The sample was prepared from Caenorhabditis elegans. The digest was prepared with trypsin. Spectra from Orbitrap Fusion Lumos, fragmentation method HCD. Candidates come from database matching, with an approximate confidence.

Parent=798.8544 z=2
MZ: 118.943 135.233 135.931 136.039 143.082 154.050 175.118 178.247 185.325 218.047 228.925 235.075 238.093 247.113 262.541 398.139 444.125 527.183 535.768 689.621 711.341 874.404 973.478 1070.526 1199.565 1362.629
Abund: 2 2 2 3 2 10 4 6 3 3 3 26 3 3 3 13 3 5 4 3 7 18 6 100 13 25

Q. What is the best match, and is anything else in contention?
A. SM(+15.99)YEPVYTSQYGR
ID confidence: high, 99%
Also possible: none found

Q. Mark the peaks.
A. 1070.526: y9; 235.075: b2; 1362.629: y11; 874.404: y7; 398.139: b3; 1199.565: y10; 711.341: y6; 973.478: y8; 527.183: b4; 535.768: y9++; 175.118: y1

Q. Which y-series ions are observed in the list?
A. y1, y6, y7, y8, y9, y10 and y11.

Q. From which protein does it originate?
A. Aggrecan core protein (CELE_T23E7.2, Q8MXJ1), residues 869 to 881.

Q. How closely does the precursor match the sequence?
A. Using the theoretical m/z of 798.8536, one obtains an error of +1.0 ppm.

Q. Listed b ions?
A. b2, b3 and b4.